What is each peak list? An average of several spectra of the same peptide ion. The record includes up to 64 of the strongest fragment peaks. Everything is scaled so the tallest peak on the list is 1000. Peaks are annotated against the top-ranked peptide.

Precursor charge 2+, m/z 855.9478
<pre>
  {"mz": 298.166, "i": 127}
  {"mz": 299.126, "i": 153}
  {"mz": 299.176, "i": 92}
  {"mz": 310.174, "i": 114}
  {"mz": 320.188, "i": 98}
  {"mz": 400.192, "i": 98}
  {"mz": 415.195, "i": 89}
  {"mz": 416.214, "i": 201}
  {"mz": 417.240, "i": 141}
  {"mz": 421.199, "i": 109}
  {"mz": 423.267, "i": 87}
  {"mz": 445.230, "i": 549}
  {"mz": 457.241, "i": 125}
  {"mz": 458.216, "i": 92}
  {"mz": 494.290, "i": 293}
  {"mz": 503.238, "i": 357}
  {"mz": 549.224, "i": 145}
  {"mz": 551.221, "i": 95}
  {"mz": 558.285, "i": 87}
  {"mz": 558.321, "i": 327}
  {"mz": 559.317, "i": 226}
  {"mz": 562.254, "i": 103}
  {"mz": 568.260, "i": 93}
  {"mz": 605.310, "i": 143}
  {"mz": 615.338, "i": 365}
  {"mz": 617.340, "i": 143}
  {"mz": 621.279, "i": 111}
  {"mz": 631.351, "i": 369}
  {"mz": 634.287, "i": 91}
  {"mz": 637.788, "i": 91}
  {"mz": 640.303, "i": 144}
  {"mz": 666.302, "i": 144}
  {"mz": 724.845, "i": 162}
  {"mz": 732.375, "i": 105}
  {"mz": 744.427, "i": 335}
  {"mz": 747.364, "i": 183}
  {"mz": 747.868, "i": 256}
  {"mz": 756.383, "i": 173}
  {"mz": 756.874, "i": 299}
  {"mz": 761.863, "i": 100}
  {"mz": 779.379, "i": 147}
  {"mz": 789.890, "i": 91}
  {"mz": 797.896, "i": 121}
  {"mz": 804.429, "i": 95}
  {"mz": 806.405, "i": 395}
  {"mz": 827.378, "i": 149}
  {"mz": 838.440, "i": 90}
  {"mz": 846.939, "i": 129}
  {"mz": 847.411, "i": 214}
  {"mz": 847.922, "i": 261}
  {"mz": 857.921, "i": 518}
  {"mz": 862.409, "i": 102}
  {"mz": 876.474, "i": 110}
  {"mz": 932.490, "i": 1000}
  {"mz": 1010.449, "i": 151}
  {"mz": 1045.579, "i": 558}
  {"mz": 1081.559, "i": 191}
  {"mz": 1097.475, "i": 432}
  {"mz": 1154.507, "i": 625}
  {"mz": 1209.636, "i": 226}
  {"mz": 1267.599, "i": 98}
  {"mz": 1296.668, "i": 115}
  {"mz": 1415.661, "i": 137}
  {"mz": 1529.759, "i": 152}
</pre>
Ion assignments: 310.174 = y2 +YK | 423.267 = y3 +L | 494.290 = y4 +A | 631.351 = y5 +H | 744.427 = y6 +L | 932.490 = y8 +GM | 1045.579 = y9 +L | 806.405 = y14++ | 416.214 = b4 | 503.238 = b5 +S | 666.302 = b6 +Y | 779.379 = b7 +L | 747.364 = y13-NH3++ | 797.896 = y14-NH3++ | 846.939 = parent-H2O++ | 847.411 = parent-NH3++ | 421.199 = int SYLG | 747.868 = y13-NH3++ isotope | 847.922 = parent-NH3++ isotope
Call: VTNTSYLGMLHALYK
Est. probability: 0.99
Other contenders: -
Backbone bonds with an ion: 10 of 14

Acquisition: Sampled organism(s): Zea mays. Method used for fragmentation: CID.